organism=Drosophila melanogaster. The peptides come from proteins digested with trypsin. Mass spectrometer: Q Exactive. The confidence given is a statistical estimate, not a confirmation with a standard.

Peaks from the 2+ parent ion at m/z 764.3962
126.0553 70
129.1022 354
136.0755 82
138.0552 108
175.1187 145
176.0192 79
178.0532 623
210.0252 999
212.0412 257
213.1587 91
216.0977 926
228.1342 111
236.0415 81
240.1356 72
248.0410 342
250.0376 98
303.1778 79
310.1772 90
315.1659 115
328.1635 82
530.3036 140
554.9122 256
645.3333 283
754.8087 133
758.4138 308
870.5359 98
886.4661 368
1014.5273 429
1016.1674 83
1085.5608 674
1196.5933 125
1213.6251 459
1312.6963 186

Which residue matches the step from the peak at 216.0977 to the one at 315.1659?
The residue matching the gap of 99.0682 is valine (V), residue mass 99.0684.

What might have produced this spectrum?
SQVQAQQLDQVQR
Est. probability: 0.99

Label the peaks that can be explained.
175.1187 y1, 216.0977 b2, 228.1342 internal-QV, 303.1778 y2, 315.1659 b3, 328.1635 internal-QAQ, 530.3036 y4, 645.3333 y5, 758.4138 y6, 886.4661 y7, 1014.5273 y8, 1085.5608 y9, 1196.5933 y10-NH3, 1213.6251 y10, 1312.6963 y11

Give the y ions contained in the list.
y1, y2, y4, y5, y6, y7, y8, y9, y10 and y11.

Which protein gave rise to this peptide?
Uncharacterized protein, isoform C (CG31367, A0A0B4KFB8), residues 513 to 525 (other genes whose proteins hold it: 1).